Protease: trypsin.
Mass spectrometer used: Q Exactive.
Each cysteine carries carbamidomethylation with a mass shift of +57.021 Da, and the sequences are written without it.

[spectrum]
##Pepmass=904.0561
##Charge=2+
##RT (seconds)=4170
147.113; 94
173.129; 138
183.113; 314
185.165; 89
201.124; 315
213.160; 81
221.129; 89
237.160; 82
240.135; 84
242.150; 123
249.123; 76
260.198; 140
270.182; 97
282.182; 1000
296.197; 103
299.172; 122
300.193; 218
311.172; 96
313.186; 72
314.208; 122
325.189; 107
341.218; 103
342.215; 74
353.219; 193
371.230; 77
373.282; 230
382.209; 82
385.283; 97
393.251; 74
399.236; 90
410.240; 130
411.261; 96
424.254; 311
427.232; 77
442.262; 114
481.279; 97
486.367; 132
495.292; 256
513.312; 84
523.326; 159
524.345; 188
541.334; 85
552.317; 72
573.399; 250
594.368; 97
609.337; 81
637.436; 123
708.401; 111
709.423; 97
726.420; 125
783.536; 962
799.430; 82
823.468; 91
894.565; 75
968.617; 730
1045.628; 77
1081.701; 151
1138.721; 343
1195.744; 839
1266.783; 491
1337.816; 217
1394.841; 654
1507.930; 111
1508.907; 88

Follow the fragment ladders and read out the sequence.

At charge 2+, a precursor m/z of 904.0561 gives a neutral mass of 1806.098 Da.

y ladder (C-terminus first), start = water + proton (19.018):
y1 147.113: +128.095 = K
y2 260.198: +113.085 = L/I
y3 373.282: +113.084 = L/I
y4 486.367: +113.085 = L/I
y5 573.399: +87.032 = S
y7 783.536: +210.137 = perhaps L/I + P (order unknown)
y9 968.617: +185.081 = perhaps A + N, or G + Q (order unknown)
y10 1081.701: +113.084 = L/I
y11 1138.721: +57.020 = G
y12 1195.744: +57.023 = G
y13 1266.783: +71.039 = A
y14 1337.816: +71.033 = A
y15 1394.841: +57.025 = G
y16 1507.930: +113.089 = L/I
Last y ion to MH+: 299.17 = perhaps L/I + W (order unknown)

b series, N-terminal residue first, counted from a proton (1.007):
b2 201.124: +200.117 = perhaps L/I + S, or T + V (order unknown)
b3 300.193: +99.069 = V
b ion 541.334: +241.141 = perhaps L/I + Q (order unknown)
b ion 726.420: +185.086 = perhaps A + N, or G + Q (order unknown)

Reading, N- to C-terminus: [200.117]VLGAAGGL[185.081][210.137]SLLLK (unresolved stretches are given as masses). L = Leu or Ile.

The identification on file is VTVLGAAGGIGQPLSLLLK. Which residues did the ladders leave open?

The gap of 200.117 is VT, calculated 200.116.
The gap of 185.081 is GQ, calculated 185.080.
The gap of 210.137 is PL, calculated 210.137.
Whole peptide: calculated 1806.098 Da, measured 1806.098.

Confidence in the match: 99%
Annotated peaks: 147.113 y1, 173.129 a2, 183.113 b2-H2O, 185.165 int(VL-CO), 201.124 b2, 213.160 int(VL), 242.150 int(LGA), 260.198 y2, 270.182 int(VLG), 282.182 b3-H2O, 296.197 int(TVL-H2O), 299.172 int(IGQ), 300.193 b3, 313.186 int(LGAA), 314.208 int(TVL), 341.218 int(VLGA), 371.230 int(TVLG), 373.282 y3, 411.261 int(PLSL), 486.367 y4, 523.326 b6-H2O, 524.345 int(PLSLL), 541.334 b6, 573.399 y5, 594.368 b7-H2O, 708.401 b9-H2O, 726.420 b9, 783.536 y7, 894.565 y8-NH3, 968.617 y9, 1081.701 y10, 1138.721 y11, 1195.744 y12, 1266.783 y13, 1337.816 y14, 1394.841 y15, 1507.930 y16